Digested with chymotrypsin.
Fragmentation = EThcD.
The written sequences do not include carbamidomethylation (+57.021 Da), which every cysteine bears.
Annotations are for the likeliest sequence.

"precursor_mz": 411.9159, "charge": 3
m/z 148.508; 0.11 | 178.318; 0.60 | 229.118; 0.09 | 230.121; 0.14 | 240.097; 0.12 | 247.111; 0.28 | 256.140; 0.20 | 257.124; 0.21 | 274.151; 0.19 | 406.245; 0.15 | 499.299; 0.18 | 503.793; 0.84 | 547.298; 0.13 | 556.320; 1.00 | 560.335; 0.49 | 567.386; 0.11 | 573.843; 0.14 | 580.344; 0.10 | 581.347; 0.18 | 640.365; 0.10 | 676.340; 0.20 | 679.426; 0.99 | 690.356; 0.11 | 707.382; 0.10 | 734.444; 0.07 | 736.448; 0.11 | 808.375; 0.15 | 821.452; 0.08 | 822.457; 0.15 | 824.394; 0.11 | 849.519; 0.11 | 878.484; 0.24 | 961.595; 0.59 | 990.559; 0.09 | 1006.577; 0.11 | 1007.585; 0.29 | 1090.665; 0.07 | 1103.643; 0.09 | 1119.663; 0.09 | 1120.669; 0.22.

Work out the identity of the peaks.
mz,ion
567.386,y5
849.519,y8
679.426,z6
736.448,z7
961.595,z9
257.124,b2
274.151,c2
499.299,c4
556.320,c5
878.484,c8
1006.577,c9
503.793,c9(2+)
1119.663,c10
560.335,c10(2+)
1090.665,z10+H
240.097,b2-NH3

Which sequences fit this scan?
QQKPGQPPKLL
Est. probability: 99%